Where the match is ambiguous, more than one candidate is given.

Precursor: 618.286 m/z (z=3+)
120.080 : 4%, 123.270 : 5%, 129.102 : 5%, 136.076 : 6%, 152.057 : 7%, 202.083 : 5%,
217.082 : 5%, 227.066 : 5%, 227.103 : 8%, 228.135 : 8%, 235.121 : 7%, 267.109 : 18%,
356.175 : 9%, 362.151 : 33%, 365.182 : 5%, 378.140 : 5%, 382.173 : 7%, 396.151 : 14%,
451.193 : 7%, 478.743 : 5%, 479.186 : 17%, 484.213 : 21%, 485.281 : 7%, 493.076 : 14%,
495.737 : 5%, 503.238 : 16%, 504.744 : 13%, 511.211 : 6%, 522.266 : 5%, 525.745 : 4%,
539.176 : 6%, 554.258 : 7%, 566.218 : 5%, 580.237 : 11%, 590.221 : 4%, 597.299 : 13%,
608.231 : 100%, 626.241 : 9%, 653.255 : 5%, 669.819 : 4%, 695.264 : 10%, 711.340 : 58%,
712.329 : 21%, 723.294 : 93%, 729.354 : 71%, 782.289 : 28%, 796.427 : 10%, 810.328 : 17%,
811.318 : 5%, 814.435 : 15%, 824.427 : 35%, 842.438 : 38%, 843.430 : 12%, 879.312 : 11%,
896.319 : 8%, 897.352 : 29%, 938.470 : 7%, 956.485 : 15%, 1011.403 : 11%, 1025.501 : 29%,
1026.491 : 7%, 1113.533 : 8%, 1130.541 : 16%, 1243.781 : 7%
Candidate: EDTRLNINSSPDEHEP (confident)
Modified residues: none
Molecular formula: C75H117N23O32
Cleavages seen: 8 of 15
Source protein: Bone morphogenetic protein receptor type-2 (BMPR2, Q13873)
Species: Homo sapiens
Identified fragments: 382.17 y3 +HEP; 511.21 y4 +E; 626.24 y5 +D; 723.29 y6 +P; 362.15 y6^2; 810.33 y7 +S; 897.35 y8 +S; 1011.40 y9 +N; 729.35 b6; 365.18 b6^2; 842.44 b7 +I; 956.49 b8 +N; 478.74 b8^2; 522.27 b9^2 +S; 1130.54 b10 +S; 227.10 y2-H2O; 608.23 y5-H2O; 227.07 b2-H2O; 484.21 b4-H2O; 597.30 b5-H2O; 711.34 b6-H2O; 712.33 b6-NH3; 356.18 b6-H2O^2; 824.43 b7-H2O; 938.47 b8-H2O; 1025.50 b9-H2O; 1026.49 b9-NH3; 1113.53 b10-NH3; 217.08 a2; 202.08 NS internal; 228.14 LN internal; 267.11 EH internal; 378.14 EHE-H2O internal; 396.15 EHE internal; 479.19 PDEH internal; 485.28 TRLN internal

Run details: Biological source: Homo sapiens. The sample: strain: C1R.B*35:01; material: B-lymphoblastoid cells; genotype: transfected with HLA-B*35:01; treatment: uninfected; extract: HLA class I peptides immunopurified with W6/32 antibody; fraction: pool 2. Data were acquired on peptides that had not been treated with a protease. The data come from Q Exactive.